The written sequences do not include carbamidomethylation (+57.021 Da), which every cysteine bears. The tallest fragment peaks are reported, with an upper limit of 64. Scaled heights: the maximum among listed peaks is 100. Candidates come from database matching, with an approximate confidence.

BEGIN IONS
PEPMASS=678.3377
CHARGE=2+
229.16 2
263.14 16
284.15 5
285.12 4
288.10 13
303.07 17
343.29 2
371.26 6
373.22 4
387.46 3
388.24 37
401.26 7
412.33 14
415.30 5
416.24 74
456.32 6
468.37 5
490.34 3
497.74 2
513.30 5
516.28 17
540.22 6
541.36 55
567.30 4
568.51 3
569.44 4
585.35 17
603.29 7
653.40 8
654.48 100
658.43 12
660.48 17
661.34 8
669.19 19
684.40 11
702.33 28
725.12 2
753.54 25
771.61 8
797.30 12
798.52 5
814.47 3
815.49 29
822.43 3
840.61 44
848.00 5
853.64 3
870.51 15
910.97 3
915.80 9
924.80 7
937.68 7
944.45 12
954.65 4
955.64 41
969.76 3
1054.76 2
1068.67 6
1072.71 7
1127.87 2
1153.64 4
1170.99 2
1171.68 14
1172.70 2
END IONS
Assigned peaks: 284.15 (y2) | 412.33 (y3) | 541.36 (y4) | 654.48 (y5) | 753.54 (y6) | 840.61 (y7) | 955.64 (y8) | 1068.67 (y9) | 288.10 (b3) | 401.26 (b4) | 516.28 (b5) | 603.29 (b6) | 702.33 (b7) | 815.49 (b8) | 944.45 (b9) | 1072.71 (b10) | 1171.68 (b11) | 937.68 (y8-H2O) | 585.35 (b6-H2O) | 684.40 (b7-H2O) | 1153.64 (b11-H2O) | 373.22 (a4) | 669.19 (parent-H2O^2) | 1172.70 (b11+i)
Sequence: DGDLDSVIEQVR(+10), high
Modifications: a heavy SILAC label on R12
Chemical formula: C49[13C]6H92N12[15N]4O23
Intensity explained: 59%
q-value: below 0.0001
Protein: Putative phosphoesterase NWMN_0885 (NWMN_0885, A6QFM5)
Protein positions: 45-56
Measured neutral mass: 1354.661 Da
Order taken from the database: D1-D3

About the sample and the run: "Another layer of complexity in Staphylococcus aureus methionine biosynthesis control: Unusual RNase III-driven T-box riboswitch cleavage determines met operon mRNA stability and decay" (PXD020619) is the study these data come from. Sample source (organism): Staphylococcus aureus subsp. aureus str. Newman. Conditions of this sample: strain: Newman; material: cells; medium: chemically defined medium without methionine; treatment: methionine addition after methionine deprivation; dose: 10 mM methionine. The sample was digested using trypsin. Fragments were measured at unit resolution, so match them within 0.5 m/z.